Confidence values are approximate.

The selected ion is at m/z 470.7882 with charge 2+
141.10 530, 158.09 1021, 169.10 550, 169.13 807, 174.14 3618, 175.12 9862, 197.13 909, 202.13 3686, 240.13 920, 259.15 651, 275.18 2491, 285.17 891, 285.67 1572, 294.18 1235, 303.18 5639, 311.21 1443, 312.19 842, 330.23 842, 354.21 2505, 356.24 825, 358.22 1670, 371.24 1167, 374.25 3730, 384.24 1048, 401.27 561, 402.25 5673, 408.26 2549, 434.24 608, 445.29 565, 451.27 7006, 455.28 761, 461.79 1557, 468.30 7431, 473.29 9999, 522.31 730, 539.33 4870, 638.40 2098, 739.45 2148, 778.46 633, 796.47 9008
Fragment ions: 141.10 (internal-AP-CO), 158.09 (y1-NH3), 169.10 (internal-AP), 169.13 (internal-PV-CO), 174.14 (a1), 175.12 (y1), 197.13 (internal-PV), 202.13 (b1), 275.18 (a2), 285.17 (b2-H2O), 294.18 (internal-PPV), 303.18 (b2), 354.21 (y3-NH3), 371.24 (y3), 374.25 (a3), 384.24 (b3-H2O), 402.25 (b3), 445.29 (a4), 451.27 (y4-NH3), 455.28 (b4-H2O), 461.79 (precursor-H2O^2+), 468.30 (y4), 473.29 (b4), 522.31 (y5-NH3), 539.33 (y5), 638.40 (y6), 739.45 (y7)
Leading candidate: [+144.1021]-GTVAPPVR - 0.99
Modified residues: an iTRAQ 4-plex tag on the N-terminus
Molecular formula: C39[13C]3H73N12[15N]O11
Monoisotopic mass: 939.5624 Da
Matched intensity: 79%
Source protein: Isoaspartyl peptidase/L-asparaginase (Asrgl1, Q8C0M9)
Protein positions: 6-13
Neutral mass: 939.562 Da
Stretches of unproven order: P6-V7

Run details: Sample origin: Mus musculus. Conditions of this sample: material: sperm; itraq mix: Cmtm4 knockout and wild type. enzyme=trypsin. Run on Q Exactive.